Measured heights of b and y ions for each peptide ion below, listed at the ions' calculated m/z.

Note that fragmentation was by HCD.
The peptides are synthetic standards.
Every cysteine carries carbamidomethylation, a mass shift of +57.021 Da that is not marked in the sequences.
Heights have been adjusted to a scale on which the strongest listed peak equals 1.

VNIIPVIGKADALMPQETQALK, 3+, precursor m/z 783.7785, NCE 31
147.113	0.110 = y1+
214.119	1.000 = b2+
260.197	0.040 = y2+
327.203	0.850 = b3+
331.234	0.030 = y3+
440.287	0.130 = b4+
457.751	0.220 = y8++
459.293	0.030 = y4+
523.271	0.030 = y9++
560.340	0.050 = y5+
689.383	0.060 = y6+
800.922	0.050 = y15++
817.441	0.040 = y7+
857.464	0.090 = y16++
895.498	0.020 = b17++
906.998	0.040 = y17++
914.494	0.680 = y8+
955.524	0.820 = y18++
1012.066	0.110 = y19++
1045.535	0.210 = y9+
1125.630	0.030 = y21++
1158.619	0.050 = y10+
1191.710	0.020 = b12+
1229.656	0.070 = y11+
1344.683	0.080 = y12+
1415.720	0.100 = y13+
1543.815	0.020 = y14+
1600.836	0.040 = y15+

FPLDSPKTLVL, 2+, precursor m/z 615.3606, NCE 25
132.102	0.250 = y1+
231.170	0.300 = y2+
245.128	0.280 = b2+
344.254	0.010 = y3+
358.213	0.140 = b3+
443.737	0.030 = b8++
473.239	0.190 = b4+
500.279	0.290 = b9++
541.826	0.800 = y10++
549.813	1.000 = b10++
560.271	0.190 = b5+
573.397	0.010 = y5+
657.324	0.020 = b6+
670.450	0.160 = y6+
757.482	0.160 = y7+
785.419	0.140 = b7+
872.509	0.300 = y8+
886.467	0.060 = b8+
985.593	0.350 = y9+
999.551	0.410 = b9+
1082.646	0.050 = y10+
1098.619	0.280 = b10+

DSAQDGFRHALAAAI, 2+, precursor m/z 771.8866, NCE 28
132.102	0.020 = y1+
203.066	0.030 = b2+
203.139	0.080 = y2+
274.103	0.010 = b3+
274.176	0.020 = y3+
345.213	0.030 = y4+
402.162	0.020 = b4+
458.297	0.020 = y5+
507.723	0.120 = b9++
513.796	0.010 = y10++
517.189	0.040 = b5+
543.242	0.420 = b10++
599.784	0.460 = b11++
635.302	0.890 = b12++
666.393	0.020 = y7+
670.821	1.000 = b13++
706.339	0.620 = b14++
714.373	0.060 = y14++
822.494	0.030 = y8+
877.380	0.040 = b8+
1014.439	0.040 = b9+
1026.584	0.060 = y10+
1085.476	0.050 = b10+
1141.611	0.040 = y11+
1198.560	0.050 = b11+
1269.597	0.030 = b12+
1340.634	0.020 = b13+

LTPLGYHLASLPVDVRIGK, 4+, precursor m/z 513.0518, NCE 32
147.113	0.030 = y1+
204.134	0.030 = y2+
215.139	0.370 = b2+
286.698	0.440 = y5++
317.218	0.020 = y3+
344.211	0.020 = y6++
393.745	0.020 = y7++
442.272	1.000 = y8++
468.949	0.020 = y13+++
473.319	0.050 = y4+
498.814	0.050 = y9++
523.303	0.010 = y14+++
542.330	0.110 = y10++
572.388	0.350 = y5+
577.848	0.070 = y11++
580.005	0.090 = y16+++
612.356	0.100 = y17+++
634.390	0.030 = y12++
687.415	0.480 = y6+
702.920	0.030 = y13++
786.483	0.200 = y7+
812.962	0.050 = y15++
869.504	0.030 = y16++
883.536	0.630 = y8+
996.620	0.020 = y9+
1053.573	0.010 = b10+
1083.652	0.050 = y10+
1154.689	0.040 = y11+

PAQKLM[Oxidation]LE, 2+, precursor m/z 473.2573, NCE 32
148.060	0.730 = y1+
169.097	0.840 = b2+
261.145	0.360 = y2+
297.156	0.400 = b3+
343.189	0.260 = b6++
399.731	0.200 = b7++
408.180	0.200 = y3+
425.251	0.230 = b4+
521.264	0.120 = y4+
538.335	0.250 = b5+
649.359	0.500 = y5+
685.370	0.310 = b6+
777.417	0.520 = y6+
798.454	0.070 = b7+
848.455	1.000 = y7+